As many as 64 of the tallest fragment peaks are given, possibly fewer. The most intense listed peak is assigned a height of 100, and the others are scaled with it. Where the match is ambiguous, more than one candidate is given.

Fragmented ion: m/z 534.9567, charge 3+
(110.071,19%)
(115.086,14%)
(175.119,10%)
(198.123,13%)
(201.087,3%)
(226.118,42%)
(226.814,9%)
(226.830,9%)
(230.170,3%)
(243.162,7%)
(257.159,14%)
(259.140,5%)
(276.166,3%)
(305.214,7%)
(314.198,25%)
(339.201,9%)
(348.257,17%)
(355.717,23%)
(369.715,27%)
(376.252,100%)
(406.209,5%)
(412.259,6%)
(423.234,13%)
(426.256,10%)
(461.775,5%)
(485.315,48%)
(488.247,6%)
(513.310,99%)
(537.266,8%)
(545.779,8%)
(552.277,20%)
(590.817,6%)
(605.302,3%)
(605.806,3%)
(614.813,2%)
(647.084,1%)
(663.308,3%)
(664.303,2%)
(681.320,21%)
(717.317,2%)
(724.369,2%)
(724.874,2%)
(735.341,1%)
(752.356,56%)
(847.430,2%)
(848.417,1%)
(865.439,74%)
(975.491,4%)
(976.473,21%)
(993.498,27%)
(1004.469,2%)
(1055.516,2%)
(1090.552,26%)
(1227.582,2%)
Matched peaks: 175.12 is y1 +R | 276.17 is y2 +T | 423.23 is y3 +F | 552.28 is y4 +E | 681.32 is y5 +E | 752.36 is y6 +A | 865.44 is y7 +L | 993.50 is y8 +Q | 1090.55 is y9 +P | 545.78 is y9 2+ | 376.25 is b1 +[+304.2071]-A | 513.31 is b2 +H | 257.16 is b2 2+ | 369.72 is b4 2+ +PQ | 426.26 is b5 2+ +L | 461.78 is b6 2+ +A | 590.82 is b8 2+ +EE | 259.14 is y2-NH3 | 406.21 is y3-NH3 | 663.31 is y5-H2O | 847.43 is y7-H2O | 848.42 is y7-NH3 | 975.49 is y8-H2O | 976.47 is y8-NH3 | 488.25 is y8-H2O 2+ | 537.27 is y9-NH3 2+ | 605.30 is y10-H2O 2+ | 348.26 is a1 | 485.32 is a2 | 198.12 is int PQ-CO | 201.09 is int AE | 226.12 is int PQ | 339.20 is int PQL | 110.07 is imm H | 305.21 is intact tag | 605.81 is y10-H2O 2+ isotope
Rank 1: [+304.2071]-AHPQLAEEFTR
Estimated confidence: confident, 99%
Chemical formula: C65[13C]7H112N18[15N]2O21
Theoretical neutral mass: 1601.8486 Da
Backbone bonds with an ion: 10 of 10
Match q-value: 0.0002
Observed mass: 1601.848 Da

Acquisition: Proteolytic enzyme: trypsin. Instrument: Orbitrap Fusion Lumos.